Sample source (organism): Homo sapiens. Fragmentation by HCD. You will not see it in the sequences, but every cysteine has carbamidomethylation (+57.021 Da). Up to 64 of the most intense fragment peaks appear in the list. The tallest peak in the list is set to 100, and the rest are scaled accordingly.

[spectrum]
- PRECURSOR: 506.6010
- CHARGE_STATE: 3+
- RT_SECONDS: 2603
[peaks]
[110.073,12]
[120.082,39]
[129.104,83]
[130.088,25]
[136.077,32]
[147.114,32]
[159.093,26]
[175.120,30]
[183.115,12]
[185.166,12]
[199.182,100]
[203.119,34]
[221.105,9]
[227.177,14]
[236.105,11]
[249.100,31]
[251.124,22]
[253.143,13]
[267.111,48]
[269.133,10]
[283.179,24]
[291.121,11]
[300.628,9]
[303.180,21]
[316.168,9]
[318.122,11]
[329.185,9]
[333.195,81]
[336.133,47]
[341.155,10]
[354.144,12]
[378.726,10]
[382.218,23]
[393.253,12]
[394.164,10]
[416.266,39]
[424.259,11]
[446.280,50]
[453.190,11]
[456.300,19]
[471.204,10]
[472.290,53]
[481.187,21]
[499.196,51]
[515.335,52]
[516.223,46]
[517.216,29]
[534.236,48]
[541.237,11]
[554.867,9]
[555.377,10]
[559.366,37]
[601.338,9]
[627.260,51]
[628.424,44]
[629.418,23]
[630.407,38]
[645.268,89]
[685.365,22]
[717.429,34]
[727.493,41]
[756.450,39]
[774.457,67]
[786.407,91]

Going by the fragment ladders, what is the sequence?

The precursor has m/z 506.6010 and charge 3+, which gives a neutral mass of 1516.781 Da.

y series | from C-terminus | start H2O + H+ (19.018):
y1 147.114: +128.096 = K
y2 333.195: +186.081 = W
y3 446.280: +113.085 = L/I
y4 559.366: +113.086 = L/I
y5 630.407: +71.041 = A
y6 717.429: +87.022 = S
y7 774.457: +57.028 = G
From the final y ion to the whole peptide (MH+): 743.33 = an unassigned stretch

b series read N-terminus first; origin at a proton (1.007):
b2 267.111: +266.104 = possibly E + H (order not shown)
b3 354.144: +87.033 = S
b5 645.268: +291.124 = possibly Q + Y (order not shown)

The complement of y 774.457 lies 99.07 from b 645.268: V

So far the sequence reads [266.104 Da]S[291.124 Da]VGSALLWK, with masses in place of the unread parts. L stands for leucine or isoleucine, which have the same mass.

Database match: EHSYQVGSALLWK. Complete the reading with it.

Gap 266.104 -> EH (266.102)
Gap 291.124 -> YQ (291.122)
Peptide mass: 1516.767 Da (calculated).

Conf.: confident, 99%
Marked peaks:
110.073 H immonium
129.104 y_1-H2O
130.088 y_1-NH3
136.077 Y immonium
147.114 y_1
159.093 W immonium
199.182 internal LL-CO
227.177 internal LL
249.100 b_2-H2O
267.111 b_2
316.168 y_2-NH3
329.185 internal GSAL
333.195 y_2
336.133 b_3-H2O
354.144 b_3
378.726 y_7-H2O++
446.280 y_3
499.196 b_4-H2O
516.223 internal HSYQ
559.366 y_4
627.260 b_5-H2O
630.407 y_5
645.268 b_5
717.429 y_6
756.450 y_7-H2O
774.457 y_7
Likely interfering peptide: FMKPGKVVLVLAGR (3+, m/z 505.65): y_1 175.120, y_3 303.180, y_4 416.266, y_5 515.335, y_6 628.424, y_7 727.493